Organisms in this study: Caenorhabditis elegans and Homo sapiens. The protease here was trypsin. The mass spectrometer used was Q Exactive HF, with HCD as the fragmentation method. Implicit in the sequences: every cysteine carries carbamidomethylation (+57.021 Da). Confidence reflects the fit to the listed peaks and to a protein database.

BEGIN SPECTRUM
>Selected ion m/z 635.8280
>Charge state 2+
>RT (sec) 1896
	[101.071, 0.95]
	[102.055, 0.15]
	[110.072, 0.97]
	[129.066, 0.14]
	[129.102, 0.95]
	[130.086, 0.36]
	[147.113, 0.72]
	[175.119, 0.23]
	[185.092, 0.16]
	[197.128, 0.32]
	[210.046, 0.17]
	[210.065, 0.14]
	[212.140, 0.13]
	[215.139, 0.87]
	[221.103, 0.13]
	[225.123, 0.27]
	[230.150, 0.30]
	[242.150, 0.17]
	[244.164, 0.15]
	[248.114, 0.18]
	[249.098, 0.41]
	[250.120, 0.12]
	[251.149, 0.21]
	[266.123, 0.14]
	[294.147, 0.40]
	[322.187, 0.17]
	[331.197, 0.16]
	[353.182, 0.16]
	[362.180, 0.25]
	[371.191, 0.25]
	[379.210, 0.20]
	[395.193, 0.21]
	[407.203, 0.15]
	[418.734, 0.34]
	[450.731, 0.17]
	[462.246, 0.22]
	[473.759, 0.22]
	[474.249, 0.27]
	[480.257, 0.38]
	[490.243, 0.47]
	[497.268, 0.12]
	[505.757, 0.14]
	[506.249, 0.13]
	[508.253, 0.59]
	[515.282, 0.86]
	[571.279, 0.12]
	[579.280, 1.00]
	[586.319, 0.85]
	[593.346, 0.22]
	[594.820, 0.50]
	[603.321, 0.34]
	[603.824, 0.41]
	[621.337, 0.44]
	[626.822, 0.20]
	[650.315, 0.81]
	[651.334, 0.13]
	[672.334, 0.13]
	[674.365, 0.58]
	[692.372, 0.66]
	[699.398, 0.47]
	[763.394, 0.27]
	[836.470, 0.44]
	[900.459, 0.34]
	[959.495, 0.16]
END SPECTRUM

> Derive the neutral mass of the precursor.
Neutral mass = 2 × (m/z − 1.00728) = 1269.641 Da.

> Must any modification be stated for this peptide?
Yes, the peptide carries oxidation on M10.

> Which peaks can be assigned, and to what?
101.071 -> Imm-Q; 102.055 -> a_1; 110.072 -> Imm-H; 129.102 -> y_1-18; 130.086 -> y_1-17; 147.113 -> y_1; 185.092 -> int PS; 215.139 -> a_2; 225.123 -> b_2-18; 230.150 -> y_2-64; 242.150 -> int IQ; 251.149 -> int HL; 266.123 -> int QH; 294.147 -> y_2; 322.187 -> int HLA; 331.197 -> y_3-64; 353.182 -> b_3-18; 371.191 -> b_3; 379.210 -> int IQH; 395.193 -> y_3; 418.734 -> y_8-64^2; 450.731 -> y_8^2; 480.257 -> b_9-18^2; 490.243 -> b_4-18; 505.757 -> y_9-18^2; 506.249 -> y_9-17^2; 508.253 -> b_4; 515.282 -> y_5-64; 579.280 -> y_5; 586.319 -> y_6-64; 603.321 -> b_5-18; 603.824 -> precursor-64^2; 621.337 -> b_5; 626.822 -> precursor-18^2; 650.315 -> y_6; 674.365 -> b_6-18; 692.372 -> b_6; 699.398 -> y_7-64; 763.394 -> y_7; 900.459 -> y_8; 959.495 -> b_9-18

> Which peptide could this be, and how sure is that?
EIQHLAPSTM(+15.99)K
ID confidence: 99%

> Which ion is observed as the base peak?
The identity of the m/z 579.280 peak is y_5: the last 5 residues (PSTMK), charge 1+.

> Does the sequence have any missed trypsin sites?
None.